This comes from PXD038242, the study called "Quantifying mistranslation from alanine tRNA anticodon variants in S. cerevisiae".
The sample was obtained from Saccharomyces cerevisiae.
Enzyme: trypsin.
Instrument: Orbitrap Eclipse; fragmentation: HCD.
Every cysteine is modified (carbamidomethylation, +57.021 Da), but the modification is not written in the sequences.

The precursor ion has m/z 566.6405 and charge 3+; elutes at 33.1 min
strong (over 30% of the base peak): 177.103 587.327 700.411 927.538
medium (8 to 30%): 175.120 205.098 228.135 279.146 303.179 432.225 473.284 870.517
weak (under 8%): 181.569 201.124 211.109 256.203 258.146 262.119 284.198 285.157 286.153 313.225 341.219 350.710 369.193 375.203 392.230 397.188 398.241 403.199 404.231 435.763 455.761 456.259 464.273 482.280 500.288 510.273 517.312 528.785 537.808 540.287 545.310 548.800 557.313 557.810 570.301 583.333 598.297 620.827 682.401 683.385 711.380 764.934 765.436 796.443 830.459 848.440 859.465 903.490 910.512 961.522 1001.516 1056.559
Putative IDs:
1. K(+42.01)SVTPSPYNVTK(+42.01)HR | 40%
Ions assigned: 175.12 = y1 | 482.28 = y3 | 583.33 = y4 | 682.40 = y5 | 796.44 = y6 | 1056.56 = y8 | 528.79 = y8++ | 620.83 = y10++ | 258.15 = b2 | 464.27 = y3-H2O